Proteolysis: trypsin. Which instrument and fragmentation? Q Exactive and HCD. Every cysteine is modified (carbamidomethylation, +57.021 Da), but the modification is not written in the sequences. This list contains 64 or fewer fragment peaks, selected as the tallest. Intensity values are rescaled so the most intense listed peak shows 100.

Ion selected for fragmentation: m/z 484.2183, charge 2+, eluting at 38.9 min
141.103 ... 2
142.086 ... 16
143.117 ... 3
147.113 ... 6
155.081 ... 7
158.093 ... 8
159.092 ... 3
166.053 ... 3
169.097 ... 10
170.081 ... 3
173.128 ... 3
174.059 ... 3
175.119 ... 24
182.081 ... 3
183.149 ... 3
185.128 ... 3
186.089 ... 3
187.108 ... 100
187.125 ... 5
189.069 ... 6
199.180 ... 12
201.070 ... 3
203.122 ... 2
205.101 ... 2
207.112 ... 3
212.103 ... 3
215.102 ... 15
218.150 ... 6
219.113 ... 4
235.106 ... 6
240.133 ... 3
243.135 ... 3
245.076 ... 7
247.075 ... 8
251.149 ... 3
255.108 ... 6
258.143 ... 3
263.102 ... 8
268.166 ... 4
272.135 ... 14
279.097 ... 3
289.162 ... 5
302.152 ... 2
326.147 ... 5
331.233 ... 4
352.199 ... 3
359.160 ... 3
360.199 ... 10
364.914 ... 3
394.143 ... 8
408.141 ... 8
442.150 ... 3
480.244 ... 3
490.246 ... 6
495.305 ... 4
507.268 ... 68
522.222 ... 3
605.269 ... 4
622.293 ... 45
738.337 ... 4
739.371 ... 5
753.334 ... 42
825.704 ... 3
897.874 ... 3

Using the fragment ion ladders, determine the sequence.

Taking the precursor at m/z 484.2183 with its charge of 2+, we get a neutral mass of 966.422 Da.

y ions, from the C-terminus, starting at water plus a proton (19.018):
y1 175.119: +156.101 = R
y2 289.162: +114.043 = N
y3 360.199: +71.037 = A
y4 507.268: +147.069 = F
y5 622.293: +115.025 = D
y6 753.334: +131.041 = M
What is left from the last y ion to MH+: 214.10 = a gap that could be D + V

So far the sequence reads {214.10}MDFANR, with masses in place of the unread parts.

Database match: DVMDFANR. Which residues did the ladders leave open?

214.10 Da is DV, whose residues add up to 214.095.
Total: 966.423 Da calculated, 966.422 Da from the precursor.

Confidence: 99%
Assignments: 175.119 -> y1, 289.162 -> y2, 360.199 -> y3, 507.268 -> y4, 622.293 -> y5, 753.334 -> y6, 215.102 -> b2, 158.093 -> y1-NH3, 272.135 -> y2-NH3, 605.269 -> y5-NH3, 187.108 -> a2, 186.089 -> internal-AN, 219.113 -> internal-FA, 235.106 -> internal-DF-CO, 247.075 -> internal-MD, 263.102 -> internal-DF, 394.143 -> internal-MDF